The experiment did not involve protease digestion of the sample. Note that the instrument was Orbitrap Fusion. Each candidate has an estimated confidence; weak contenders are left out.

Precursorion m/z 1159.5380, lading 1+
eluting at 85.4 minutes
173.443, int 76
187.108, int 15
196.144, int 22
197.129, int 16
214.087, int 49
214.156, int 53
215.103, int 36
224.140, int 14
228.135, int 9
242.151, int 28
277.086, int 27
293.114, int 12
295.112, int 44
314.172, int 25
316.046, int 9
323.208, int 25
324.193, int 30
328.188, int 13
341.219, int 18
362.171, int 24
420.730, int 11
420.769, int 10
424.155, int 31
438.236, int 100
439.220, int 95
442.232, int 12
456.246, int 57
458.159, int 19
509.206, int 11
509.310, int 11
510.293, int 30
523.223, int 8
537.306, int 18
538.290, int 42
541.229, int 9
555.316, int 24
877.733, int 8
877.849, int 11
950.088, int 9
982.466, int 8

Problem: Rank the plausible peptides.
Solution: QIVDVFM(+15.99)EY (firm, 99%)

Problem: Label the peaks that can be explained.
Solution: [(187.11, "int VD-CO"), (214.16, "a(2)"), (215.10, "int VD"), (242.15, "b(2)"), (277.09, "int M(+15.99)E"), (293.11, "y(2)-H2O"), (295.11, "int FM(+15.99)"), (314.17, "int VDV"), (328.19, "int IVD"), (341.22, "b(3)"), (362.17, "int DVF"), (424.16, "int FM(+15.99)E"), (438.24, "b(4)-H2O"), (439.22, "b(4)-NH3"), (456.25, "b(4)"), (458.16, "y(3)"), (509.21, "int DVFM(+15.99)"), (523.22, "int VFM(+15.99)E"), (537.31, "b(5)-H2O"), (538.29, "b(5)-NH3"), (541.23, "y(4)-CH4SO"), (555.32, "b(5)")]

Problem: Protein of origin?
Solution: Clathrin heavy chain 1 (CLTC, Q00610), residues 548 to 556.